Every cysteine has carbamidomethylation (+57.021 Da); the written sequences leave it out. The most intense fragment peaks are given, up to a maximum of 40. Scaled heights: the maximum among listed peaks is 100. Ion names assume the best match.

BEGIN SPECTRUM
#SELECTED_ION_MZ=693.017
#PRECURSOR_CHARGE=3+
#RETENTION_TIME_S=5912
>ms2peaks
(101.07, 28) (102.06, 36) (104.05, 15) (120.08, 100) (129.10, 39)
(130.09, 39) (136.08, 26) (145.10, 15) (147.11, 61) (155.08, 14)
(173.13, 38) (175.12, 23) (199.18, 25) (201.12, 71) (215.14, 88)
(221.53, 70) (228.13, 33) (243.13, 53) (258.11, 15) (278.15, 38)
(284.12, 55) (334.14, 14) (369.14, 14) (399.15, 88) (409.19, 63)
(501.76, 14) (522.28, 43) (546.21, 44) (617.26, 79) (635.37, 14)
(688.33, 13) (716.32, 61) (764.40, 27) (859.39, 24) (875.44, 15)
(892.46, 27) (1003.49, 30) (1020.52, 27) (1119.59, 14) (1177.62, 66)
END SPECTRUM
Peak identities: [(147.11, "y1 +K"), (278.15, "y2 +M"), (409.19, "y3 +M"), (522.28, "y4 +I"), (635.37, "y5 +I"), (764.40, "y6 +E"), (892.46, "y7 +Q"), (1020.52, "y8 +Q"), (1119.59, "y9 +V"), (243.13, "b2 +LE"), (859.39, "b8"), (129.10, "y1-H2O"), (130.09, "y1-NH3"), (875.44, "y7-NH3"), (1003.49, "y8-NH3"), (501.76, "y8-H2O++"), (215.14, "a2"), (155.08, "PG internal"), (228.13, "VQ internal"), (258.11, "QE internal"), (284.12, "EPG internal"), (334.14, "DFA internal"), (399.15, "PGED internal"), (617.26, "PGEDFA internal"), (101.07, "Imm-Q"), (102.06, "Imm-E"), (104.05, "Imm-M"), (120.08, "Imm-F")]
Assignment: LEPGEDFAVVQQEIIMMK [firm, 99%]
Theoretical neutral mass: 2076.0271 Da | Matched intensity: 70% | Bond coverage: 11 of 17 | Protein: Mitogen-activated protein kinase kinase kinase kinase 3 (MAP4K3, Q8IVH8)

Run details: The sample originates from Homo sapiens. Sample details: material: kidney tissue; method: LC-MS/MS, Q Exactive HF. The protease used was trypsin. For these spectra the fragmentation method was HCD.